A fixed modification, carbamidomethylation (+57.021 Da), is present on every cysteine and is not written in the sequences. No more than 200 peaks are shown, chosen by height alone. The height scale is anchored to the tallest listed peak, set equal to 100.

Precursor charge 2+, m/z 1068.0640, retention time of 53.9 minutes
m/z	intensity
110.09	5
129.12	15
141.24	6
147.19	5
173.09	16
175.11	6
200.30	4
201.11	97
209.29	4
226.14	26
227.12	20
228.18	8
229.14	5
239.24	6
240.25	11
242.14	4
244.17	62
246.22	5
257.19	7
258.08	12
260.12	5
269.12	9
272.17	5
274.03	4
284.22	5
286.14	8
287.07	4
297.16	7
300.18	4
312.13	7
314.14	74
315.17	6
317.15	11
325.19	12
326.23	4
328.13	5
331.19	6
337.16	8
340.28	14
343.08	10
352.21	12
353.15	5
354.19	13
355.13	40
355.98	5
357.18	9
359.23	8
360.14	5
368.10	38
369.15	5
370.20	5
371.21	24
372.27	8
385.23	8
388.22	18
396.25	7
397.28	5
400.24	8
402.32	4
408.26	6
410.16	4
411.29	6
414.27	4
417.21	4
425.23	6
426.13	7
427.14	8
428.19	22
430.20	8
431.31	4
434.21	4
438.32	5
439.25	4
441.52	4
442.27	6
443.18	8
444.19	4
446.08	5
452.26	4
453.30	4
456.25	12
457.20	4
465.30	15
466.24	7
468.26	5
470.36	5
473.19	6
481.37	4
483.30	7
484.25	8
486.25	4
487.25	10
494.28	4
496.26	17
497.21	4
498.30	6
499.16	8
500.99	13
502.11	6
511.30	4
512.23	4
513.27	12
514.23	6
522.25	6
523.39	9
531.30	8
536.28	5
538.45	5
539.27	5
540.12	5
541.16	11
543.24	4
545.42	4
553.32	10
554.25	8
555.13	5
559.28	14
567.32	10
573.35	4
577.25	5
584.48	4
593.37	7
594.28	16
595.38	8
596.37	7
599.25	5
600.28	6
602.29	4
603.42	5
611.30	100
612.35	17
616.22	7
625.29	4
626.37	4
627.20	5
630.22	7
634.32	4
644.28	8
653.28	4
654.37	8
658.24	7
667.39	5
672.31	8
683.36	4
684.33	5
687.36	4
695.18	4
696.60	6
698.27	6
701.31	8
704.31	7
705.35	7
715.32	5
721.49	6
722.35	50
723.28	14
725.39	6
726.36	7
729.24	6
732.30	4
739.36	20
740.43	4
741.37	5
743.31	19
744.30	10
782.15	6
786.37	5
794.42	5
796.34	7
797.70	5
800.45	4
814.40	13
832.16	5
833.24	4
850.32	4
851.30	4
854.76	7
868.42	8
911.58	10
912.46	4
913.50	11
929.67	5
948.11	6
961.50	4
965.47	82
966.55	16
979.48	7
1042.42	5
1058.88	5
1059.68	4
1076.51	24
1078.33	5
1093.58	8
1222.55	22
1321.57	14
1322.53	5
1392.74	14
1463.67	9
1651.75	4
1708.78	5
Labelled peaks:
- 147.19: y1 +K
- 244.17: y2 +P
- 443.18: y4 +AQ
- 514.23: y5 +A
- 611.30: y6 +P
- 739.36: y7 +K
- 868.42: y8 +E
- 965.47: y9 +P
- 1093.58: y10 +Q
- 1222.55: y11 +E
- 1321.57: y12 +V
- 1392.74: y13 +A
- 1463.67: y14 +A
- 1651.75: y16 +GM
- 1708.78: y17 +G
- 911.58: y18^2 +L
- 201.11: b2 +GE(me)
- 314.14: b3 +I
- 427.14: b4 +L
- 484.25: b5 +G
- 541.16: b6 +G
- 672.31: b7 +M
- 743.31: b8 +A
- 814.40: b9 +A
- 913.50: b10 +V
- 1042.42: b11 +E
- 129.12: y1-18
- 226.14: y2-18
- 354.19: y3-18
- 355.13: y3-17
- 425.23: y4-18
- 426.13: y4-17
- 496.26: y5-18
- 594.28: y6-17
- 722.35: y7-17
- 1076.51: y10-17
- 654.37: b7-18
- 725.39: b8-18
- 796.34: b9-18
- 173.09: a2
- 286.14: a3
- 456.25: a5
- 513.27: a6
- 644.28: a7
- 715.32: a8
- 786.37: a9
- 355.98: y3-17 iso1
- 595.38: y6-17 iso1
- 612.35: y6 iso1
- 723.28: y7-17 iso1
- 740.43: y7 iso1
- 744.30: b8 iso1
- 966.55: y9 iso1
- 1322.53: y12 iso1
Potential peptides:
1. GE(me)ILGGMAAVEQPEKPAAQPK [0.90]
Elemental formula: C93H155N25O30S | Monoisotopic mass: 2134.1092 Da | Error: +2.0 ppm | Bonds covered: 18 of 20 | Neutral mass: 2134.113 Da | Order taken from the database: G1-E2, A18-Q19

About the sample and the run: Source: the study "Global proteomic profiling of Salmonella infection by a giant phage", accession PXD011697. The material is from Salmonella phage SPN3US. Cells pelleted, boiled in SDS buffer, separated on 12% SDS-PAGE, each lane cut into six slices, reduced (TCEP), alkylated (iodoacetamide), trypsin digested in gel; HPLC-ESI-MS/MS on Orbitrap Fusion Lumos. Sample conditions: material: cells; medium: M9CA medium with glucose. The proteins underwent trypsin digestion. The instrument was Orbitrap Fusion Lumos. Fragment m/z values are accurate only to about 0.5.